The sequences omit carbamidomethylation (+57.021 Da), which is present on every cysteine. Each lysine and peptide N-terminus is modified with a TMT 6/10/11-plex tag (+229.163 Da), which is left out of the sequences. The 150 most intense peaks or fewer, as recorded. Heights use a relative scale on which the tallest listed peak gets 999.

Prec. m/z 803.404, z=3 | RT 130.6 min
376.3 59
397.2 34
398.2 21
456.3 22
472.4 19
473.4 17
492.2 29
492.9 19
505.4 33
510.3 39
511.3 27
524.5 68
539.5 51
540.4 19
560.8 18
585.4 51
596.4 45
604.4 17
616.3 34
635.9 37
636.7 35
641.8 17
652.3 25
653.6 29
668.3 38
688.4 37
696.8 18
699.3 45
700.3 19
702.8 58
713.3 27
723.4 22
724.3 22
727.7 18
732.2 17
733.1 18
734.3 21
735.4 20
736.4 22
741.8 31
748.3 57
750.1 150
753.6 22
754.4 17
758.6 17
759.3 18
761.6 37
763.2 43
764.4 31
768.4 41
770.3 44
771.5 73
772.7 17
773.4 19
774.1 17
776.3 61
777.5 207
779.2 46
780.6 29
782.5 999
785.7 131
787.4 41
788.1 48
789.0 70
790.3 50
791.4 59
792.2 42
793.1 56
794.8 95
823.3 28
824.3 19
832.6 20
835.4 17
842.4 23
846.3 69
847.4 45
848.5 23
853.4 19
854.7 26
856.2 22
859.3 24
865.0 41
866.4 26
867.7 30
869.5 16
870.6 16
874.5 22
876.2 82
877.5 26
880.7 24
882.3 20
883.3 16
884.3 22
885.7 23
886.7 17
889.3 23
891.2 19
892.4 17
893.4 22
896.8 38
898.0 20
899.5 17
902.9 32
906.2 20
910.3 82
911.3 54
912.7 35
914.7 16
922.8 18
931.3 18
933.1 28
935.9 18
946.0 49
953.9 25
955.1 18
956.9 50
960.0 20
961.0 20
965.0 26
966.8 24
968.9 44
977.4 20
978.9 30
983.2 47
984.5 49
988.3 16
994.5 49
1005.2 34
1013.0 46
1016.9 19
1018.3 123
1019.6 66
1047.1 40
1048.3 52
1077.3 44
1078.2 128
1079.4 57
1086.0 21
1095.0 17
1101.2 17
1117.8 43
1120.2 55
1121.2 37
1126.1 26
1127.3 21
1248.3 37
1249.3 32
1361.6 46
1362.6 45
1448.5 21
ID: LEIYQEDQIHFM(ox)CPLAR
Est. probability: 0.99
Matched intensity: 9%; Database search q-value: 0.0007; Protein's organism: Homo sapiens; Neutral mass: 2407.190 Da; Stretches of unproven order: L1-I3, E6-I9, M12-R17
Explained peaks: {"585.4": "b3+", "748.3": "b4+", "750.1": "b10++", "763.2": "y6+", "876.2": "b5+", "910.3": "y7+", "911.3": "y7+ isotope", "1361.6": "b9+", "1362.6": "b9+ isotope"}

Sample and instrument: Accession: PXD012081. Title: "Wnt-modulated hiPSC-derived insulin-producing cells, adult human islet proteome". The biological material was derived from Homo sapiens. Sample details: run type: fraction series; material: hiPSC-derived pancreatic endocrine cells and adult pancreatic islets (mixed in TMT pool); extract: basic pH reversed-phase peptide fraction. Digest: trypsin. Instrument used: Orbitrap Fusion. Fragmentation used: CID. Fragment m/z values are accurate only to about 0.5.